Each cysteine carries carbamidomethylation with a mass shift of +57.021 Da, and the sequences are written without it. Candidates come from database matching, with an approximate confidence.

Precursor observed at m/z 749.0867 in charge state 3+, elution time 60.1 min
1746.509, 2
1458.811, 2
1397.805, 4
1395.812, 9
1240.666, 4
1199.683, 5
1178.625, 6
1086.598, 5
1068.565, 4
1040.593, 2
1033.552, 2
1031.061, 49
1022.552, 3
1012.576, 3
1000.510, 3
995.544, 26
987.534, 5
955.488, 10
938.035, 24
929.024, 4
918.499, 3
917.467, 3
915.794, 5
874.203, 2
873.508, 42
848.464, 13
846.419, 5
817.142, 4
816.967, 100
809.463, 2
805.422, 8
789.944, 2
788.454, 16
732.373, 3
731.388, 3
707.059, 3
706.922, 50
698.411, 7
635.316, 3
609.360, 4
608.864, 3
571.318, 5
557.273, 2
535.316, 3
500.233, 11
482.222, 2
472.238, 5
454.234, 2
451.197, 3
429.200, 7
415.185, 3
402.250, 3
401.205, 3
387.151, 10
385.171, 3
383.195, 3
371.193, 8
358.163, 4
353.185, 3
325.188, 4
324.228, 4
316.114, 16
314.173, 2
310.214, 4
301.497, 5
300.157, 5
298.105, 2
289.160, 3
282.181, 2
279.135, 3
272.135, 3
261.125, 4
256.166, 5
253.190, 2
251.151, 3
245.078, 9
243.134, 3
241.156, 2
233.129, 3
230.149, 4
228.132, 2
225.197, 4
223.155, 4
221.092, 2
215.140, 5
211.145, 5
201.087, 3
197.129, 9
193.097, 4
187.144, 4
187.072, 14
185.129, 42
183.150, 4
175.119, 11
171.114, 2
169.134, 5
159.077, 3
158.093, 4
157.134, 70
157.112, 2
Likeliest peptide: AIADEIGYPVLVRPSYVLGGR, probability 99%
Mods: none
Elemental formula: C103H165N27O29
Calculated monoisotopic mass: 2244.2267 Da
Precursor error: +5.2 ppm
Intensity explained: 78%
Bond coverage: 12 of 20
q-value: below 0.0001
Protein match: Carbamoyl phosphate synthase large chain (carB, A0ABY6I2E7)
Protein positions: 706-726
Protein's organism: Streptomyces peucetius
Neutral mass: 2244.238 Da
Peak annotations: y1 (175.119), y3 (289.160), y4 (402.250), y8 (848.464), y11^2 (608.864), y13^2 (706.922), y14^2 (788.454), y15^2 (816.967), y16^2 (873.508), y17^2 (938.035), y18^2 (995.544), y19^2 (1031.061), b2 (185.129), b3 (256.166), b4 (371.193), b5 (500.233), y1-17 (158.093), y3-17 (272.135), y9-17 (987.534), y10-17 (1086.598), y11-17 (1199.683), y13-17 (1395.812), y13-17^2 (698.411), y17-18^2 (929.024), y19-17^2 (1022.552), b4-18 (353.185), b5-18 (482.222), a2 (157.134), a5 (472.238), internal AD-28 (159.077), internal PV-28 (169.134), internal IG (171.114), internal AD (187.072), internal GY-28 (193.097), internal PV (197.129), internal EI-28 (215.140), internal GY (221.092), internal LGG (228.132), internal YP-28 (233.129), internal EI (243.134), internal DE (245.078), internal YP (261.125), internal ADE-18 (298.105), internal IAD (300.157), internal PVL (310.214), internal ADE (316.114), internal DEI (358.163), internal DEIG (415.185), internal IADE (429.200), y11^2 13C (609.360)

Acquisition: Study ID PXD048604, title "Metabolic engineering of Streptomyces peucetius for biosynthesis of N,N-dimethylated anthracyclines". The sample was obtained from Streptomyces peucetius subsp. caesius. Cleaved with trypsin. Measured on Q Exactive HF (HCD).